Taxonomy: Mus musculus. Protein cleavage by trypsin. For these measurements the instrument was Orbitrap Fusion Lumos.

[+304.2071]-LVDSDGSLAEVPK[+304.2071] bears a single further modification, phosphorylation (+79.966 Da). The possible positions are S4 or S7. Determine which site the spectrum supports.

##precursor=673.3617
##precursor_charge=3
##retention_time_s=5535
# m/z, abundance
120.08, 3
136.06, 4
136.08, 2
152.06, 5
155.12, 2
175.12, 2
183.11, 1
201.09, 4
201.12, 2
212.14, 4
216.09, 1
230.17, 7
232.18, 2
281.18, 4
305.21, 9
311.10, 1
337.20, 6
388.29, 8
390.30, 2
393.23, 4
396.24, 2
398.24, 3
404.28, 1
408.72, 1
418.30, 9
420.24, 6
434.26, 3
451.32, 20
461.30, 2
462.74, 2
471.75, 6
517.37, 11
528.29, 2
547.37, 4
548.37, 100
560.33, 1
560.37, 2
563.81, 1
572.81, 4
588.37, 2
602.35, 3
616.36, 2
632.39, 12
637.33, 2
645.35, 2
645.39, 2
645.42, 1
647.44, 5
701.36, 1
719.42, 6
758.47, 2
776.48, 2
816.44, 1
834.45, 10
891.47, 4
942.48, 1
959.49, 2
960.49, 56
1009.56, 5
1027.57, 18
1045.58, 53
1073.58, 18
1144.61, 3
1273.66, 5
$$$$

With the modification on S7 there is a fit to b4 at 719.42, b5 at 834.45 and b6 at 891.47; with it on S4 there is not. The modified residue is S7: [+304.2071]-LVDSDGS[+79.9663]LAEVPK[+304.2071].

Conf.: 99%
Peaks accounted for:
- 201.09: int(AE)
- 305.21: whole tag
- 390.30: a1
- 418.30: b1
- 451.32: y1
- 517.37: b2
- 548.37: y2
- 632.39: b3
- 647.44: y3
- 719.42: b4
- 758.47: y4-H2O
- 776.48: y4
- 816.44: b5-H2O
- 834.45: b5
- 891.47: b6
- 960.49: b7-H3PO4
- 1073.58: b8-H3PO4
- 1144.61: b9-H3PO4
- 1273.66: b10-H3PO4